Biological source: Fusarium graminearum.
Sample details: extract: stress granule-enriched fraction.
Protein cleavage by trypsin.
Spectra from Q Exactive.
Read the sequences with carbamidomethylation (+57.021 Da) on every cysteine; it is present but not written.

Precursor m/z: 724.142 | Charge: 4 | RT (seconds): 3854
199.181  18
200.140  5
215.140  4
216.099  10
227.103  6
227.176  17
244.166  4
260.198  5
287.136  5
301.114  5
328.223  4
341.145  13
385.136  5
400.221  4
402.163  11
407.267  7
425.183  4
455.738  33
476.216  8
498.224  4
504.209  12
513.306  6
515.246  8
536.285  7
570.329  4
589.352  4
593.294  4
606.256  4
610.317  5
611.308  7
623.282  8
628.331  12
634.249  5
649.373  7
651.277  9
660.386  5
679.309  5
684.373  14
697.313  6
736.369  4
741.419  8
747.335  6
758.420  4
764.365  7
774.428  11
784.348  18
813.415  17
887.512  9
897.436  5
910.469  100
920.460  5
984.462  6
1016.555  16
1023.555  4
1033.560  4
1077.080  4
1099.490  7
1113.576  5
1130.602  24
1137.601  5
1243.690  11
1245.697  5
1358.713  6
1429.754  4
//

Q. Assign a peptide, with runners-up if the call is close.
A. LLTNADLPLIQHANLENLPENYFLK
Confidence: 0.99
Close rivals: none close

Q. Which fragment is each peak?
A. 910.47 -> y7, 455.74 -> y7++, 199.18 -> a2, 227.18 -> b2, 813.42 -> y6, 684.37 -> y5, 341.15 -> internal-PEN, 504.21 -> internal-PENY, 628.33 -> b6, 402.16 -> internal-TNAD, 216.10 -> internal-TN, 651.28 -> internal-PENYF, 741.42 -> b7, 407.27 -> y3, 611.31 -> b6-NH3, 764.37 -> internal-PENYFL, 227.10 -> internal-PE, 513.31 -> b5, 287.14 -> internal-TNA, 1137.60 -> y9, 260.20 -> y2, 660.39 -> internal-PLIQHA, 301.11 -> internal-NAD, 610.32 -> b6-H2O, 1077.08 -> y18++, 1023.56 -> y8, 328.22 -> b3, 570.33 -> y4, 400.22 -> internal-LTNA, 215.14 -> internal-LT, 425.18 -> internal-NYF

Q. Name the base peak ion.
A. The ion at m/z 910.469 is y7, corresponding to the last 7 residues (PENYFLK), charge 1+.

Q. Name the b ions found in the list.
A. b2, b3, b5, b6 and b7.

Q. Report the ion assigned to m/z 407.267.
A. Peak at m/z 407.267, assigned y3: the last 3 residues (FLK), charge 1+.

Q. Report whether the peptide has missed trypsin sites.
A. None.